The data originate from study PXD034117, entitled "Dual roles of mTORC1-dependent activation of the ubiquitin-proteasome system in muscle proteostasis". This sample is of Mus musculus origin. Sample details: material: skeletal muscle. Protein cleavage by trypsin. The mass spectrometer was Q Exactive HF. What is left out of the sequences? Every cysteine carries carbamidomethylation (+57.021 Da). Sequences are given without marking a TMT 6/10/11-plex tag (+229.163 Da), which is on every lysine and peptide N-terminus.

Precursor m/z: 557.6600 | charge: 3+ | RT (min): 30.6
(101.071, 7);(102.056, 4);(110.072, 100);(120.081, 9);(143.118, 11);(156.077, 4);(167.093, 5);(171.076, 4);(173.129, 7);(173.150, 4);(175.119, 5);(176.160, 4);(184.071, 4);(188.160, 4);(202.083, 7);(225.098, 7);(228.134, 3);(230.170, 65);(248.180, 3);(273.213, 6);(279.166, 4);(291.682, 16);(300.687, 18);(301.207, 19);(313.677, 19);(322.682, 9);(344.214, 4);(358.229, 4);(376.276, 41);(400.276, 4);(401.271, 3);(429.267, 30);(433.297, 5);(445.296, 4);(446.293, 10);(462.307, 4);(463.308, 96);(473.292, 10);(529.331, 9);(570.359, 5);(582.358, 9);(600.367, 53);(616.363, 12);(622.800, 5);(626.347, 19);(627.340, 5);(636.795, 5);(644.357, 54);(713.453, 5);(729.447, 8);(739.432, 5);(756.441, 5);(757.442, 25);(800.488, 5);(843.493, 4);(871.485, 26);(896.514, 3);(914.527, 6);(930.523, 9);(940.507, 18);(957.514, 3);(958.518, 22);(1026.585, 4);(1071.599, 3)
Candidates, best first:
1. AQQSLNSIHSK [0.99]
Formula: C66[13C]8H125N19[15N]2O22
Calculated mass: 1669.9517 Da
Mass error: +3.9 ppm
Backbone bonds with an ion: 9 of 10
Order taken from the database: Q3-S4
What each peak is: 101.071 -> immonium Q | 110.072 -> immonium H | 184.071 -> internal NS-H2O | 202.083 -> internal NS | 225.098 -> internal HS | 228.134 -> internal LN | 230.170 -> intact tag | 273.213 -> a1 | 291.682 -> y3-H2O²⁺ | 300.687 -> y3²⁺ | 301.207 -> b1 | 376.276 -> y1 | 401.271 -> a2 | 429.267 -> b2 | 445.296 -> y2-H2O | 463.308 -> y2 | 529.331 -> a3 | 582.358 -> y3-H2O | 600.367 -> y3 | 616.363 -> a4 | 626.347 -> b4-H2O | 644.357 -> b4 | 713.453 -> y4 | 729.447 -> a5 | 739.432 -> b5-H2O | 757.442 -> b5 | 800.488 -> y5 | 843.493 -> a6 | 871.485 -> b6 | 896.514 -> y6-H2O | 914.527 -> y6 | 930.523 -> a7 | 940.507 -> b7-H2O | 958.518 -> b7 | 1071.599 -> b8